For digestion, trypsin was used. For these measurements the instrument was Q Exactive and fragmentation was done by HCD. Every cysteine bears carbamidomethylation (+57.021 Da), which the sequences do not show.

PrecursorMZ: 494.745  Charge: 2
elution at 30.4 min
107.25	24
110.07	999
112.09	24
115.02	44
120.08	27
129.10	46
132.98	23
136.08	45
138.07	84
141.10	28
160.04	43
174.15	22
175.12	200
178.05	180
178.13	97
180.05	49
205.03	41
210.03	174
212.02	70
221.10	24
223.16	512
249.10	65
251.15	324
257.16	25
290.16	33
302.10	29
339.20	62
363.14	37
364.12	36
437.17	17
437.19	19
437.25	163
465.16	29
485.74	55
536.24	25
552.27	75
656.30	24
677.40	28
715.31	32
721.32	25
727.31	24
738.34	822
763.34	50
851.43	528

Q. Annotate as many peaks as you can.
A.
mz,ion
175.12,y1
437.25,y3
552.27,y4
738.34,y6
851.43,y7
251.15,b2
715.31,b6
257.16,y2-NH3
721.32,y6-NH3
290.16,b3-H2O
223.16,a2
485.74,p-H2O²⁺
302.10,int GED
465.16,int GEDY
110.07,Imm-H
112.09,Imm-R-NH3
136.08,Imm-Y

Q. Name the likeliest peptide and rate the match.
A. HLGEDYVR
Est. probability: 99%

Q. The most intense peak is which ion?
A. The signal at m/z 110.07 is annotated Imm-H: the immonium ion of histidine.

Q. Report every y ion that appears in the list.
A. y1, y3, y4, y6 and y7.